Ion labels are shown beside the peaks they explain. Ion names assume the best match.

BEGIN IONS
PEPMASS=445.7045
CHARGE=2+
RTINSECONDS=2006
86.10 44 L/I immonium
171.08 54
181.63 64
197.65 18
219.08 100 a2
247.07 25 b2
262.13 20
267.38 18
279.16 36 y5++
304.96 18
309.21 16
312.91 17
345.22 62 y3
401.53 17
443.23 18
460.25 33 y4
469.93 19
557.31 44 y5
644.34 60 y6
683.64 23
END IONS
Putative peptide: DMSPDGLR (0.99)
Modifications: none; Molecular formula: C35H59N11O14S; Calculated mass: 889.3964 Da; Observed mass: 889.394 Da; Order not shown by the fragments: D1-M2, G6-R8

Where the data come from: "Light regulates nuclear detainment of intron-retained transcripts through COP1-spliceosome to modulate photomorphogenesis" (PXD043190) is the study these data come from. Sample organism: Arabidopsis thaliana. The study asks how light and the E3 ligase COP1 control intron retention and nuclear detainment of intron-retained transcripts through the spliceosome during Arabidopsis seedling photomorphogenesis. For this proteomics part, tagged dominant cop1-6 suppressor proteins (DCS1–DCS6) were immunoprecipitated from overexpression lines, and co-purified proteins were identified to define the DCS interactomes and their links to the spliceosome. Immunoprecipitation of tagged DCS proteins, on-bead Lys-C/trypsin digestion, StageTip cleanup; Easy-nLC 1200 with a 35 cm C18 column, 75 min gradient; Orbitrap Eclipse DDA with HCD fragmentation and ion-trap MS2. Sample conditions: genotype: DCS2 overexpression (YFP tag); treatment: immunoprecipitation bait DCS2 (YFP tag). Enzyme used for proteolysis: trypsin. The experiment used HCD for fragmentation.